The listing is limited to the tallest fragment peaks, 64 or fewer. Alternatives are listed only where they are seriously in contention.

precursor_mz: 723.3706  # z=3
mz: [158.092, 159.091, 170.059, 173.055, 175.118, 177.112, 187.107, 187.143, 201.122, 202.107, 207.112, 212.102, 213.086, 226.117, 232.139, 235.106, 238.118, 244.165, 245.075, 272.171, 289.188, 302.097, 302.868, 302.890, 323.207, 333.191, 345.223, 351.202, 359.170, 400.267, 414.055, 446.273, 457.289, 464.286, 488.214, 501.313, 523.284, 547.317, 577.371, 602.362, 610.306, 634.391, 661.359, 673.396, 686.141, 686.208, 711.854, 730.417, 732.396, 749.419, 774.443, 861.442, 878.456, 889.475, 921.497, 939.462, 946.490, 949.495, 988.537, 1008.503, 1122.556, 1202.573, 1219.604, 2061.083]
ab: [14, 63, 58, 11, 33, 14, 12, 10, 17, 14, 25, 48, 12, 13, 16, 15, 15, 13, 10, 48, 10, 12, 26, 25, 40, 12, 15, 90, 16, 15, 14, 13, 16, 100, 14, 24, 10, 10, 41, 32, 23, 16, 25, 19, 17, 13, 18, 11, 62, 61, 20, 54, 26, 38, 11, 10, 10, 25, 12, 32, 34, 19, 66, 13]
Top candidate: (+26)-PGGLLLGDEAPNFEANTTIGR, probability 85%
Mods: an acetaldehyde adduct on the N-terminus
Calculated monoisotopic mass: 2167.0909 Da
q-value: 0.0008
Protein's organism: Mus musculus
Measured neutral mass: 2167.090 Da
Order taken from the database: P1-G3
Peak identities: 158.092: y1-NH3 | 173.055: int(GD) | 175.118: y1 | 212.102: int(PN) | 232.139: y2 | 238.118: b3 | 245.075: int(DE) | 302.097: int(GDE) | 323.207: a4 | 333.191: b4-H2O | 345.223: y3 | 351.202: b4 | 359.170: int(PNF) | 446.273: y4 | 464.286: b5 | 488.214: int(PNFE) | 547.317: y5 | 577.371: b6 | 610.306: y11^2 | 634.391: b7 | 661.359: y6 | 732.396: y7 | 749.419: b8 | 861.442: y8 | 878.456: b9 | 921.497: a10 | 949.495: b10 | 1008.503: y9 | 1122.556: y10 | 1202.573: y11-NH3 | 1219.604: y11

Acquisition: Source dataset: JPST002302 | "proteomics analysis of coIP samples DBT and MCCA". The sample was taken from Mus musculus. Experimental condition: genotype: wild type; treatment: anti-MCCA antibody pull-down. Digestion: trypsin. Instrument = Q Exactive; fragmentation = HCD.